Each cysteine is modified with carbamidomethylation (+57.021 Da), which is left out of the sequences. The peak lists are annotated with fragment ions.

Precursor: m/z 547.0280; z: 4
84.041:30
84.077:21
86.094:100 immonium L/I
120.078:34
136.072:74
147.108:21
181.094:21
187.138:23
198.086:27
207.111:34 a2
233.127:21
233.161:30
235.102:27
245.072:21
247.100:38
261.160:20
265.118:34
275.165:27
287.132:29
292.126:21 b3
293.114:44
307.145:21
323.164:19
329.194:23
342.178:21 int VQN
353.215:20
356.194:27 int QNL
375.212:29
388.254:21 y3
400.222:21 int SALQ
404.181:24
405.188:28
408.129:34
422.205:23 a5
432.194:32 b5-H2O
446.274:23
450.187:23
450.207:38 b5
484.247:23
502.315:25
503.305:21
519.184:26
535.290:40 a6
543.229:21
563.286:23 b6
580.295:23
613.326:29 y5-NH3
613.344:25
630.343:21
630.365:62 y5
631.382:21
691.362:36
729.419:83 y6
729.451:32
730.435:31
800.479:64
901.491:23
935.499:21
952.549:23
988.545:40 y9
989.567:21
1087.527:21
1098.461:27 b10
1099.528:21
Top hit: YAGSALQYEDVSTAVQNLQK, probability 90%
Chemical formula: C95H149N25O34; Backbone bonds with an ion: 8 of 19

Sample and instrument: The material is from Homo sapiens. The sample: strain: 414C2 induced pluripotent stem cell line; material: cells. Enzyme: trypsin. Mass spectrometer used: TripleTOF 5600.